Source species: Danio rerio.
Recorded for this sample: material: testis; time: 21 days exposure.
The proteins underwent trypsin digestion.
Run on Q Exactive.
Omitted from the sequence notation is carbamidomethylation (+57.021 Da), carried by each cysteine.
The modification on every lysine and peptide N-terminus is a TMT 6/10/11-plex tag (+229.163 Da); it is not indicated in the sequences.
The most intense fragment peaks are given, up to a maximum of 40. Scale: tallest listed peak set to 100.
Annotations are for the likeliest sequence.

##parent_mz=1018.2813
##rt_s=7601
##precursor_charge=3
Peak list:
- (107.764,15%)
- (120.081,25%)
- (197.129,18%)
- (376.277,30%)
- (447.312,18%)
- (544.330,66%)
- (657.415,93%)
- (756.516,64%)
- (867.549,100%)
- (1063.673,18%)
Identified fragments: 376.28 y1 +K, 447.31 y2 +A, 756.52 y5 +PLV, 544.33 b3 +SIN, 657.42 b4 +I, 867.55 b6 +PL, 1063.67 b8 +PV, 197.13 PV internal, 120.08 immonium F
Best match: SINIPLPVFFIPESLSLSLPLVAK (prob. 0.90)
Mods: only the fixed ones | Calculated mass: 3051.8394 Da | Precursor mass error: -5.7 ppm | Backbone bonds with an ion: 7 of 23 | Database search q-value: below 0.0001 | Neutral mass: 3051.822 Da | Order not fixed by the main ion series: S1-N3, P5-L6, P7-V8, F9-L19, P20-V22